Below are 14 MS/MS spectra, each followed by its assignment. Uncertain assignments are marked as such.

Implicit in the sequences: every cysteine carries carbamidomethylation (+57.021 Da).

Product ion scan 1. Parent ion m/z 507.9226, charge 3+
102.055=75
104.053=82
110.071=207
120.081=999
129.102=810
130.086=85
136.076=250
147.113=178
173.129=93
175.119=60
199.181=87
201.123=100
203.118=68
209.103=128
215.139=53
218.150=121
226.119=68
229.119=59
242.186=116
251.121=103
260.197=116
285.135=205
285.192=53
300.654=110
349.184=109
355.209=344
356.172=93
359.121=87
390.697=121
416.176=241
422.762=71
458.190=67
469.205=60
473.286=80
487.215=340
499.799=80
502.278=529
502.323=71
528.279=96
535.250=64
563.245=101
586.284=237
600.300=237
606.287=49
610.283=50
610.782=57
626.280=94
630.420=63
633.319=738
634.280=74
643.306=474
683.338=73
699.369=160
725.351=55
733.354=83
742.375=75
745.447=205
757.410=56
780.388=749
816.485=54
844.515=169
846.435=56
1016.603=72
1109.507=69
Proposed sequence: [+42.0106]-LKQ[+0.9840]DDVFMFHAK
Confidence: uncertain
Alternatives: [+42.0106]-LKQDDVFMFHAK picked at isotope +1 [outside chance]
A deamidated peptide is hard to tell from a heavier isotope of the unmodified one.
Neutral mass: 1520.746 Da
Explained peaks (best match): 120.08 (imm. F), 129.10 (y1-H2O), 780.39 (y6), 633.32 (y5), 502.28 (y4), 355.21 (y3), 487.22 (MFHA internal), 416.18 (MFH internal), 110.07 (imm. H), 285.14 (FH internal), 147.11 (y1), 209.10 (HA internal), 218.15 (y2), 390.70 (y6 2+), 563.25 (FMFH internal), 201.12 (y2-NH3), 356.17 (FHA internal), 130.09 (y1-NH3), 104.05 (imm. M), 1109.51 (y9)

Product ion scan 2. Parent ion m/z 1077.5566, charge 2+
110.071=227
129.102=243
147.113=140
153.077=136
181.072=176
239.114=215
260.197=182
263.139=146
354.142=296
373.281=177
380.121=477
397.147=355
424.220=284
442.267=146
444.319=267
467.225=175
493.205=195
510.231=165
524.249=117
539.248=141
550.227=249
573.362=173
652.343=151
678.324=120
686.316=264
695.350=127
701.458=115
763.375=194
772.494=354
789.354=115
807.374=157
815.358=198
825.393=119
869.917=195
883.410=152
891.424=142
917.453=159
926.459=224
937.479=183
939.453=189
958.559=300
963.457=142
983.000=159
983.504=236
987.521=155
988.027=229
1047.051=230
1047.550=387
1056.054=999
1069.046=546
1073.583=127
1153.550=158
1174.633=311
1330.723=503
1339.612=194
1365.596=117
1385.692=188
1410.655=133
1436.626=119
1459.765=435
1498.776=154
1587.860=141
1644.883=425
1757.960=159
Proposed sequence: [+42.0106]-HTDLGKEGVTDADAKEAILK picked at isotope +1
Confidence: probable
Alternatives: HTDLGK[+42.0106]EGVTDADAKEAILK picked at isotope +1 [outside chance]
Too few site-determining ions to place the modification firmly.
Molecular formula: C92H153N25O34
Monoisotopic mass: 2152.1012 Da
Neutral mass: 2153.099 Da (M+1 peak)
Order not fixed by the main ion series: T2-D3, G8-V9, A12-D13
Explained peaks (best match): 1330.72 (y13), 1459.77 (y14), 1644.88 (y16), 772.49 (y7), 1174.63 (y11), 958.56 (y9), 444.32 (y4), 129.10 (y1-H2O), 988.03 (y19 2+ iso1), 110.07 (imm. H), 260.20 (y2), 373.28 (y3), 573.36 (y5), 1757.96 (y17), 987.52 (y19 2+), 442.27 (KEAI internal), 1587.86 (y15), 147.11 (y1), 1073.58 (y10), 701.46 (y6)

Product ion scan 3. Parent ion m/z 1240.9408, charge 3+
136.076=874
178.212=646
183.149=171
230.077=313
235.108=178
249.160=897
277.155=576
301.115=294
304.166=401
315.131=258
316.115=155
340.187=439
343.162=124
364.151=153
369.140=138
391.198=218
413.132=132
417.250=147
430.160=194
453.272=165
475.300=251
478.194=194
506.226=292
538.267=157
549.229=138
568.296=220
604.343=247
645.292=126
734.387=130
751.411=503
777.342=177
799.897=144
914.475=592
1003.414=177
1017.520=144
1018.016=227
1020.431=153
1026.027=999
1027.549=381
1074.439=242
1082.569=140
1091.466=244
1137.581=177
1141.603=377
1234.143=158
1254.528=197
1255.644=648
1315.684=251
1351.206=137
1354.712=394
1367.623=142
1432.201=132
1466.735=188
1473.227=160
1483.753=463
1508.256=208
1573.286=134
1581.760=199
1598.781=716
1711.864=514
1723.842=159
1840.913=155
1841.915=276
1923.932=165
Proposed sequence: no peptide assigned
Neutral mass: 3719.801 Da

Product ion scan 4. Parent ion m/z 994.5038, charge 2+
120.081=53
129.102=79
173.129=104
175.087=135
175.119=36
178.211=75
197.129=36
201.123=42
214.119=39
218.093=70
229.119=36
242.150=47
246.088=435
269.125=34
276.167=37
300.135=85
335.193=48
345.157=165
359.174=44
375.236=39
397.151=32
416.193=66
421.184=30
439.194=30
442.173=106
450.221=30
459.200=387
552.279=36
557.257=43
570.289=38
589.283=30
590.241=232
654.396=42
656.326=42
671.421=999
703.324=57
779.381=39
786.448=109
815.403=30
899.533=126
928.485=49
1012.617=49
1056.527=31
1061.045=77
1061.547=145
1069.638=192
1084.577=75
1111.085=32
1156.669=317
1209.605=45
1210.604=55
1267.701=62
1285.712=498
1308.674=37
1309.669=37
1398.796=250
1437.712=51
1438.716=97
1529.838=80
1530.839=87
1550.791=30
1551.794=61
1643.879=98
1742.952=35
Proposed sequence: [+42.0106]-W[+15.9949]VN[+0.9840]MIESGIIDPAKVTR
Confidence: probable
Alternatives: none close
Molecular formula: C88H142N22O28S
Monoisotopic mass: 1987.0085 Da
Neutral mass: 1986.993 Da
Order not fixed by the main ion series: W1-N3, P12-K14
Explained peaks: 671.42 (y6), 1285.71 (y12), 1156.67 (y11), 1398.80 (y13), 1069.64 (y10), 899.53 (y8), 786.45 (y7), 173.13 (VT-CO internal), 1530.84 (y14 iso1), 1529.84 (y14), 1267.70 (y12-H2O), 1012.62 (y9), 654.40 (y6-NH3), 201.12 (VT internal), 375.24 (y3), 276.17 (y2), 229.12 (ID internal), 175.12 (y1)

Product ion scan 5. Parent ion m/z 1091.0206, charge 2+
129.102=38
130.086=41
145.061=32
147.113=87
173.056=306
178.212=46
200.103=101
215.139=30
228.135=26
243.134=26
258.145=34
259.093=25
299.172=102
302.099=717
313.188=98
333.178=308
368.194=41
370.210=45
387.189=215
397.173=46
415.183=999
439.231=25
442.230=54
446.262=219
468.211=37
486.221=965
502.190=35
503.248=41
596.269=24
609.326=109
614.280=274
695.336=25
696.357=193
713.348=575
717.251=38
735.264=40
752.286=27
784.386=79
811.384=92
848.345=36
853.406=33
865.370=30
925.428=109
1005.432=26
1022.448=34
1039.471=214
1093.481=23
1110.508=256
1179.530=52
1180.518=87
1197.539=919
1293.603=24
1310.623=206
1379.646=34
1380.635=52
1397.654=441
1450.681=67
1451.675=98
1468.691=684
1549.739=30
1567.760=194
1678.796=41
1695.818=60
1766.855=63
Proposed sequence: [+42.0106]-EEIAQ[+0.9840]VASISANNDSYIGEK
Confidence: probable
Alternatives: [+42.0106]-EEIAQVASISANNDSYIGEK picked at isotope +1 [outside chance]
A deamidated peptide is hard to tell from a heavier isotope of the unmodified one.
Molecular formula: C92H145N23O38
Monoisotopic mass: 2180.0121 Da
Neutral mass: 2180.027 Da
Order not fixed by the main ion series: E1-Q5, G18-E19
Explained peaks (best match): 1197.54 (y11), 1468.69 (y14), 1397.65 (y13), 333.18 (y3), 1110.51 (y10), 446.26 (y4), 387.19 (Q[+0.9840]VAS internal), 1039.47 (y9), 1310.62 (y12), 1567.76 (y15), 696.36 (y6), 609.33 (y5), 925.43 (y8), 1451.68 (y14-NH3), 811.38 (y7), 1180.52 (y11-NH3), 147.11 (y1), 1450.68 (y14-H2O), 1380.64 (y13-NH3), 1179.53 (y11-H2O), 1678.80 (y16-H2O), 130.09 (y1-NH3), 129.10 (y1-H2O), 1379.65 (y13-H2O), 1022.45 (y9-NH3), 258.15 (y2-H2O), 1549.74 (y15-H2O), 215.14 (EI-CO internal), 243.13 (EI internal), 1293.60 (y12-NH3), 1093.48 (y10-NH3)

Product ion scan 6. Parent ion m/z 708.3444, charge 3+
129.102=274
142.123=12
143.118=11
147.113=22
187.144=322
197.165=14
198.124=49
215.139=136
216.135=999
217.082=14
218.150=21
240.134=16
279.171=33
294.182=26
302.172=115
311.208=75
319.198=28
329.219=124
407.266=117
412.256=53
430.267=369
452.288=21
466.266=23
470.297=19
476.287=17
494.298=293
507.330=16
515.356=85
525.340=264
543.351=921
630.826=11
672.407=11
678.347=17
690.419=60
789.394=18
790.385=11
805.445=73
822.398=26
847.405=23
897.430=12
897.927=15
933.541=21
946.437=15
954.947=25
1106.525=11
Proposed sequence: TIN[+0.9840]TN[+0.9840]GDTNEQKPEIFTAK
Confidence: uncertain
Alternatives: TINTN[+0.9840]GDTN[+0.9840]EQKPEIFTAK [uncertain]
Too few site-determining ions to place the modification firmly.
Neutral mass: 2122.011 Da
Explained peaks (best match): 187.14 (a2), 129.10 (y1-H2O), 215.14 (b2), 302.17 (a3), 805.45 (y7), 319.20 (y3), 954.95 (y17 2+), 466.27 (y4), 147.11 (y1), 218.15 (y2), 933.54 (y8), 789.39 (y14 2+), 897.93 (y16 2+ iso1), 946.44 (y17-NH3 2+), 897.43 (y16 2+)

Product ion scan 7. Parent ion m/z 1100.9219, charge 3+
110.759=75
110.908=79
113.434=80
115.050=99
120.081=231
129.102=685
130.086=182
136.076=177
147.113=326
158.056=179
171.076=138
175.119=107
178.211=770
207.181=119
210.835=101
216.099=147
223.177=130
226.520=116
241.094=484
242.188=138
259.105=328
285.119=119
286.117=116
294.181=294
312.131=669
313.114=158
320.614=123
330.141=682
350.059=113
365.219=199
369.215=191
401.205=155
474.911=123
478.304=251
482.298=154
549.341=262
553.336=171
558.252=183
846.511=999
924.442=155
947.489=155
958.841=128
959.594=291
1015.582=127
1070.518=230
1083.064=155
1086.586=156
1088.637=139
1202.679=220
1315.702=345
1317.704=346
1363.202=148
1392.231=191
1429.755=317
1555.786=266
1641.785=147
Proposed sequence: unidentified
Neutral mass: 3299.744 Da

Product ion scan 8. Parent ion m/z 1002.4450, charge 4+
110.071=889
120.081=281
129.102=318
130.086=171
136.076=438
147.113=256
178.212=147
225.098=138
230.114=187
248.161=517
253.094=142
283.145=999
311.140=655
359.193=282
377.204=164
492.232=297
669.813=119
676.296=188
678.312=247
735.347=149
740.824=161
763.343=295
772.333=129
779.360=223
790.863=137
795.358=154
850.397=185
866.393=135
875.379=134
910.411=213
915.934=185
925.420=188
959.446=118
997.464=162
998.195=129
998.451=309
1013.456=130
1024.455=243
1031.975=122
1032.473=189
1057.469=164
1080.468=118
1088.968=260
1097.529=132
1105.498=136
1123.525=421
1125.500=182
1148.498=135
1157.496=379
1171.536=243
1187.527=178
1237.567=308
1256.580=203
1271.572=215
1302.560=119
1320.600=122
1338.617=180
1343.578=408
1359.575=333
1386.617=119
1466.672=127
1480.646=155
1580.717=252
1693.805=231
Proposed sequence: YFLSDHFNVNTQNIHSYIM[+15.9949]GEHGDSSFATWDETK
Confidence: probable
Alternatives: none close
Molecular formula: C178H248N46O59S
Monoisotopic mass: 4005.7540 Da
Neutral mass: 4005.751 Da
Order not fixed by the main ion series: Y1-F2, L3-H6, Y17-I18, M19-E21, G23-D24
Explained peaks: 283.15 (a2), 110.07 (imm. H), 311.14 (b2), 248.16 (y2), 136.08 (imm. Y), 1123.53 (b9), 1343.58 (y12), 1157.50 (y20 2+), 129.10 (y1-H2O), 998.45 (parent-NH3 4+ iso1), 1237.57 (b10), 492.23 (y4), 763.34 (b6), 359.19 (y3-H2O), 120.08 (imm. F), 1088.97 (y19 2+), 147.11 (y1), 1580.72 (b13), 678.31 (y5), 1024.46 (b8), 1171.54 (y10), 1693.81 (b14), 779.36 (y6), 910.41 (b7), 1032.47 (b17-NH3 2+), 230.11 (TQ internal), 915.93 (b15 2+), 850.40 (y7), 1125.50 (y20-CH4SO 2+), 1338.62 (b11), 130.09 (y1-NH3), 377.20 (y3), 997.46 (y8), 740.82 (y13 2+), 1480.65 (y13), 735.35 (a6), 253.09 (DH internal), 225.10 (HS internal), 790.86 (b13 2+), 1148.50 (y20-H2O 2+), 1097.53 (b18 2+), 998.20 (parent-NH3 4+), 1466.67 (b12), 1031.98 (b17-H2O 2+), 1320.60 (b11-H2O), 669.81 (b11 2+), 959.45 (b16 2+)

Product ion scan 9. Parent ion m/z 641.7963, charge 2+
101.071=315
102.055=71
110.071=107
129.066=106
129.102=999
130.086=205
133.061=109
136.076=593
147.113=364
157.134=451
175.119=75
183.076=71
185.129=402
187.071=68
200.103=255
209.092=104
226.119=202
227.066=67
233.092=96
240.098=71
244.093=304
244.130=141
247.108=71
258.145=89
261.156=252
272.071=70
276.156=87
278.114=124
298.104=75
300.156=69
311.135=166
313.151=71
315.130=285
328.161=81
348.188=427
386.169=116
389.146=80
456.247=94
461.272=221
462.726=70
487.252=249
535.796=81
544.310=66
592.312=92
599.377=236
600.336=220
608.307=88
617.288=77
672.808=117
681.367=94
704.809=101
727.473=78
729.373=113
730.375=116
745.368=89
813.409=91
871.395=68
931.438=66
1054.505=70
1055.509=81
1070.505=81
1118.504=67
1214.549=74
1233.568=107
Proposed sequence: YNQM[+15.9949]HMLSNK picked at isotope +1
Confidence: favoured
Alternatives: YNQMHM[+15.9949]LSNK picked at isotope +1 [outside chance]
Too few site-determining ions to place the modification firmly.
Neutral mass: 1281.578 Da (M+1 peak)
Explained peaks (best match): 129.10 (y1-H2O), 136.08 (imm. Y), 348.19 (y3), 147.11 (y1), 101.07 (imm. Q), 261.16 (y2), 461.27 (y4), 130.09 (y1-NH3), 244.13 (y2-NH3), 278.11 (b2), 730.38 (y6 iso1), 729.37 (y6), 110.07 (imm. H), 592.31 (y5), 1055.51 (y9-CH4SO iso1), 389.15 (b3-NH3), 1054.51 (y9-CH4SO), 1118.50 (y9)

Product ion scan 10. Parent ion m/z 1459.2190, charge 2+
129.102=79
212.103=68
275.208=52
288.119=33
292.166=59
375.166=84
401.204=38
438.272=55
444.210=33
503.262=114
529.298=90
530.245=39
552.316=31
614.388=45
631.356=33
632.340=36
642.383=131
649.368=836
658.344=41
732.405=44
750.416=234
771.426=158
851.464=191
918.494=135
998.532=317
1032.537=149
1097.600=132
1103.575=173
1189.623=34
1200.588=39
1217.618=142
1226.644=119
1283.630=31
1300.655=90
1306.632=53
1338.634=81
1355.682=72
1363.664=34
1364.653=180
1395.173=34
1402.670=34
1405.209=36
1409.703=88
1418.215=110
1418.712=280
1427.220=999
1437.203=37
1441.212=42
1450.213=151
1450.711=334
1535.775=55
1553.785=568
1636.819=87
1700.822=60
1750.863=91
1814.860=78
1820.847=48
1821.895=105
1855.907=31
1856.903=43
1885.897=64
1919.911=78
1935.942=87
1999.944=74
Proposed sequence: IKGTEIEFNANM[+15.9949]PTEEVFTTPNYKK
Confidence: secure
Alternatives: none close
Molecular formula: C130H201N31O43S
Monoisotopic mass: 2916.4215 Da
Neutral mass: 2916.423 Da
Order not fixed by the main ion series: G3-E5, P13-T14
Explained peaks: 1427.22 (parent-CH4SO 2+), 649.37 (y5), 1553.79 (y13), 1450.71 (parent-NH3 2+), 998.53 (y8), 750.42 (y6), 851.46 (y7), 1364.65 (b12), 1103.58 (b10), 771.43 (b7), 1450.21 (parent-H2O 2+), 1032.54 (b9), 1217.62 (b11), 918.49 (b8), 1097.60 (y9), 642.38 (b6), 1226.64 (y10), 503.26 (PNYK internal), 1821.90 (y16-CH4SO), 1750.86 (y15-CH4SO), 1300.66 (b12-CH4SO), 529.30 (b5), 1636.82 (y14-CH4SO), 1935.94 (y17-CH4SO), 375.17 (PNY internal), 1338.63 (y23 2+), 129.10 (y1-H2O), 1919.91 (b17), 1814.86 (y15), 1999.94 (y17), 1355.68 (y11), 212.10 (PN internal), 1885.90 (y16), 1700.82 (y14), 292.17 (YK internal), 1535.78 (y13-H2O), 438.27 (y3), 1306.63 (y23-CH4SO 2+), 275.21 (y2), 1820.85 (b16), 614.39 (a6), 732.41 (y6-H2O), 1856.90 (b17-CH4SO iso1), 1200.59 (b11-NH3), 401.20 (GTEI internal), 632.34 (y5-NH3), 1189.62 (a11), 1402.67 (y24 2+), 288.12 (GTE internal), 1855.91 (b17-CH4SO), 552.32 (y4)

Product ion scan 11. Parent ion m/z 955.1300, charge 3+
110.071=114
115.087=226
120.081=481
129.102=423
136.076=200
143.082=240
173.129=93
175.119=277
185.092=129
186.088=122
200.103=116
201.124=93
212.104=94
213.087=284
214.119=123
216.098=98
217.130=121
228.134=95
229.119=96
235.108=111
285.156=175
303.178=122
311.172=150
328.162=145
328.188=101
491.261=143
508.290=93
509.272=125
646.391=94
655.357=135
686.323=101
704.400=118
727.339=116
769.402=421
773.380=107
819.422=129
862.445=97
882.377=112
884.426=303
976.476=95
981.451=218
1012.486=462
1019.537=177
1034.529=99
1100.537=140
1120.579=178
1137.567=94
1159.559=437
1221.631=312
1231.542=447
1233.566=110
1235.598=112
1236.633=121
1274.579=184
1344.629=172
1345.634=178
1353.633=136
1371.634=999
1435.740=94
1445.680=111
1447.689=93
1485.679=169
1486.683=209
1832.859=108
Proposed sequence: none found
Neutral mass: 2862.368 Da

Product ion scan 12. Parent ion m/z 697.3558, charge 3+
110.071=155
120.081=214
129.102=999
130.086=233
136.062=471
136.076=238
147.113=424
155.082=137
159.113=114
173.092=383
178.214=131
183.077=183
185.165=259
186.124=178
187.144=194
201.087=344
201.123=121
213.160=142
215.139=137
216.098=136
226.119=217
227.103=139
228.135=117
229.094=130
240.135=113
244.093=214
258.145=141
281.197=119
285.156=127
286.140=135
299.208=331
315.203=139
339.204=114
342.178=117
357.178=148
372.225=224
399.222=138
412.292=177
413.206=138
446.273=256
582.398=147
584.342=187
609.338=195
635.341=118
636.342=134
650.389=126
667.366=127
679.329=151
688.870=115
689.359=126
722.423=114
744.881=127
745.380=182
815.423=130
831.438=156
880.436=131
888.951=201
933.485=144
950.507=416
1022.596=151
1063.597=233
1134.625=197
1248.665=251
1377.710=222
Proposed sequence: EALN[+0.9840]GVQENAINNLYGNKK
Confidence: secure
Alternatives: none close
Molecular formula: C89H144N26O32
Monoisotopic mass: 2089.0440 Da
Neutral mass: 2089.046 Da
Order not fixed by the main ion series: E1-A2, G5-Q7, G16-K18
Explained peaks: 129.10 (y1-H2O), 147.11 (y1), 950.51 (y8), 173.09 (a2), 201.09 (b2), 446.27 (y4), 1248.67 (y11), 136.08 (imm. Y), 1063.60 (y9), 130.09 (y1-NH3), 372.23 (y3-NH3), 1377.71 (y12), 888.95 (y16 2+), 1134.63 (y10), 609.34 (y5), 183.08 (b2-H2O), 745.38 (y13-NH3 2+ iso1), 831.44 (y15 2+), 357.18 (VQE internal), 933.49 (y8-NH3), 286.14 (LN[+0.9840]G internal), 880.44 (y16-NH3 2+), 285.16 (GVQ internal), 744.88 (y13-NH3 2+), 689.36 (y12 2+), 342.18 (INN internal), 722.42 (y6)

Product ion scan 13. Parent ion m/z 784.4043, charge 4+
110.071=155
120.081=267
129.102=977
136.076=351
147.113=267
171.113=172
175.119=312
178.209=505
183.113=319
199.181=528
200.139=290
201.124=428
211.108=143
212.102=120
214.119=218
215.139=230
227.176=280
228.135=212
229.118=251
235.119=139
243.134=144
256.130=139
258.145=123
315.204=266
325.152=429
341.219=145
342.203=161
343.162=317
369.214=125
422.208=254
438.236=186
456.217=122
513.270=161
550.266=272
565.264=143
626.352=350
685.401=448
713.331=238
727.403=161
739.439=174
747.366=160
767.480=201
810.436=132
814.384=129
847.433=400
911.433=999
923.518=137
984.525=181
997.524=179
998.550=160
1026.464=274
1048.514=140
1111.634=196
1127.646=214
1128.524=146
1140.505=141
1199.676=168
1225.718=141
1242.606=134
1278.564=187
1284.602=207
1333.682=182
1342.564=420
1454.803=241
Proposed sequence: unidentified
Neutral mass: 3133.588 Da

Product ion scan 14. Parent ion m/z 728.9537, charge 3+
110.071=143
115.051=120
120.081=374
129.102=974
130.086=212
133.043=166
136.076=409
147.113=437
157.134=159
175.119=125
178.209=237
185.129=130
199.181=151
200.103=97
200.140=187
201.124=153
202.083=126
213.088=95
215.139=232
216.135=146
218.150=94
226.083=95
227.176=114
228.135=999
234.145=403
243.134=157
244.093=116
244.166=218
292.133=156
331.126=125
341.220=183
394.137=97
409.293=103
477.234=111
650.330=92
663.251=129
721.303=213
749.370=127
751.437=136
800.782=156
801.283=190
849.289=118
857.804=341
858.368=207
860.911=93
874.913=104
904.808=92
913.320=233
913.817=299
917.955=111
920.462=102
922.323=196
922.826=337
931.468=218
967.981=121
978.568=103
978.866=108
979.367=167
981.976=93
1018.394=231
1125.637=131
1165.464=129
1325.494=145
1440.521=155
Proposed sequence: [+42.0106]-ALLENCDCFCHDENESK picked at isotope +2
Confidence: secure
Alternatives: none close
Molecular formula: C87H131N25O35S3
Monoisotopic mass: 2181.8402 Da
Neutral mass: 2183.839 Da (M+2 peak)
Order not fixed by the main ion series: A1-L2, D12-E13, N14-E15
Explained peaks: 129.10 (y1-H2O), 147.11 (y1), 234.15 (y2), 120.08 (imm. F), 857.80 (y13 2+), 922.83 (y14 2+ iso1), 913.82 (y14-NH3 2+), 913.32 (y14-H2O 2+), 1018.39 (b8), 721.30 (y6), 130.09 (y1-NH3), 858.37 (b7), 922.32 (y14 2+), 801.28 (y12 2+ iso1), 979.37 (y15 2+ iso1), 133.04 (imm. C(cam)), 800.78 (y12 2+), 1440.52 (y11), 216.14 (y2-H2O), 1325.49 (b10), 110.07 (imm. H), 663.25 (y10 2+), 1165.46 (b9), 331.13 (NES internal), 849.29 (y13-NH3 2+), 477.23 (y4), 978.87 (y15 2+)

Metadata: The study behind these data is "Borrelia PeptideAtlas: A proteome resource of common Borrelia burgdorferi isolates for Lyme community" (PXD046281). The origin of the sample is Borreliella burgdorferi.